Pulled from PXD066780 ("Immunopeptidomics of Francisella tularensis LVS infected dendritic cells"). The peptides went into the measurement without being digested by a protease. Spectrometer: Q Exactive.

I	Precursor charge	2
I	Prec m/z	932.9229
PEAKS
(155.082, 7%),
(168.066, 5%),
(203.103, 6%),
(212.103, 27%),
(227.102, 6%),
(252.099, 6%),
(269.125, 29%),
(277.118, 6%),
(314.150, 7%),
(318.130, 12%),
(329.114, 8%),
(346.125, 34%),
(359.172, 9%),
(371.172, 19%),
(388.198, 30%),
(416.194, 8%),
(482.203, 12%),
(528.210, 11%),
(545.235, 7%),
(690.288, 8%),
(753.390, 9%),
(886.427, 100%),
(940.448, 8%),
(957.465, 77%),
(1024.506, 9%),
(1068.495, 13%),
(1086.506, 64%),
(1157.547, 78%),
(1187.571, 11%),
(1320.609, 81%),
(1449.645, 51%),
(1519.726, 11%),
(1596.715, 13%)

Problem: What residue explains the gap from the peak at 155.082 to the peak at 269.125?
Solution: The gap amounts to 114.043; the matching residue is asparagine (N) at residue mass 114.043.

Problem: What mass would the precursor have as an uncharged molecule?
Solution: Computed: 1863.831 Da. Method: (m/z − 1.00728) × 2.

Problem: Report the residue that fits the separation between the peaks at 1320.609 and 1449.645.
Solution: The residue matching the gap of 129.036 is glutamate (E), residue mass 129.043.

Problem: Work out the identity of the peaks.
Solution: y3 346.125, y8 886.427, y9 957.465, y10 1086.506, y11 1157.547, y12 1320.609, y13 1449.645, y14 1596.715, b2 155.082, b3 269.125, b4 416.194, b5 545.235, b14 1519.726, y9-NH3 940.448, y10-H2O 1068.495, b3-NH3 252.099, b5-NH3 528.210, b6-H2O 690.288, a4 388.198, internal-PN 212.103, internal-FE 277.118, internal-PNF 359.172

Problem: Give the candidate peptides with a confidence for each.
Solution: GPNFEYAEAPSRLSPDD (0.99)

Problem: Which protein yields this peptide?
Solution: Lipoprotein lipase (Lpl, P11152, Mus musculus), residues 186 to 202.

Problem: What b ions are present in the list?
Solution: b2, b3, b4, b5 and b14.

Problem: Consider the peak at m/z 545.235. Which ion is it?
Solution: The peak at m/z 545.235 is b5: the first 5 residues (GPNFE), charge 1+.

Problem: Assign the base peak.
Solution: m/z 886.427 is due to y8, that is, the last 8 residues (PSRLSPDD), charge 1+.